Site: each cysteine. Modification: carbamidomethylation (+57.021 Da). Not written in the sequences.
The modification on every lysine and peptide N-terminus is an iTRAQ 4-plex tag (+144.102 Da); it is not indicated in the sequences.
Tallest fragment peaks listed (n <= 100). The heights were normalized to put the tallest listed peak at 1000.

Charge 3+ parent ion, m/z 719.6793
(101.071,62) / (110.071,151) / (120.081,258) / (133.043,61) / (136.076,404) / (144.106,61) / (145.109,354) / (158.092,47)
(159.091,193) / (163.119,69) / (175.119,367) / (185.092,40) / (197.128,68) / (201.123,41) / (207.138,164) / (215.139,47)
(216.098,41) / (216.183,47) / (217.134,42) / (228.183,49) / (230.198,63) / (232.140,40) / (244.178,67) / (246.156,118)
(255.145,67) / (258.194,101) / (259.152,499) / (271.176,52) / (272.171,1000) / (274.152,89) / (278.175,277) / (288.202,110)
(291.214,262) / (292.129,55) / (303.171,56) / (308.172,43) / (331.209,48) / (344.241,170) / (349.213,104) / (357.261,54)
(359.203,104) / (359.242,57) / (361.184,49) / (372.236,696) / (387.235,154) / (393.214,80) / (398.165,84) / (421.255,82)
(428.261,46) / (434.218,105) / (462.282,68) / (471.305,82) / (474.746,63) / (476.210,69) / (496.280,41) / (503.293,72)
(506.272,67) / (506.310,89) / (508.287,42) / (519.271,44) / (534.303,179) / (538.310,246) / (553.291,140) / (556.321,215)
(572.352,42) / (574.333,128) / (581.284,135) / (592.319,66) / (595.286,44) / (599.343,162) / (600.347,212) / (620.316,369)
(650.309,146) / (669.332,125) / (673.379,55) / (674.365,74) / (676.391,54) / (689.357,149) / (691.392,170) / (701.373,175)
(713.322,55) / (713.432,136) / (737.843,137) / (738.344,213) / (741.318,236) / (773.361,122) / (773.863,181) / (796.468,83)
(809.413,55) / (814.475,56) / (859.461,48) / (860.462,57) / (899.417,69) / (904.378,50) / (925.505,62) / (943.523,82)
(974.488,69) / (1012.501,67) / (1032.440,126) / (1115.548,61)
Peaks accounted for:
- 101.071: imm(Q)
- 120.081: imm(F)
- 133.043: imm(C(cam))
- 136.076: imm(Y)
- 145.109: intact tag
- 158.092: y1-NH3+
- 175.119: y1+
- 246.156: b1+
- 255.145: y2-NH3+
- 272.171: y2+
- 398.165: internal-PNAD
- 434.218: b3+
- 553.291: a4+
- 581.284: b4+
- 669.332: y6+
- 713.322: a5+
- 741.318: b5+
- 899.417: y8+
- 904.378: b6+
- 1012.501: y9+
- 1032.440: b7+
Peptide: TMGFCYQILTEPNADPR
Confidence: very strong, 99%
Error: +0.4 ppm
Intensity explained: 31%
Bonds covered: 11 of 16
Species: Mus musculus
Residues the ladder does not order: M2-G3, T10-E11, P12-D15

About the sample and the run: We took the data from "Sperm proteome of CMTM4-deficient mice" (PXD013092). Sample species: Mus musculus. Sample details: material: sperm; itraq mix: Cmtm4 knockout and wild type. The proteins were cleaved with trypsin. The mass spectrometer used for acquisition was Q Exactive.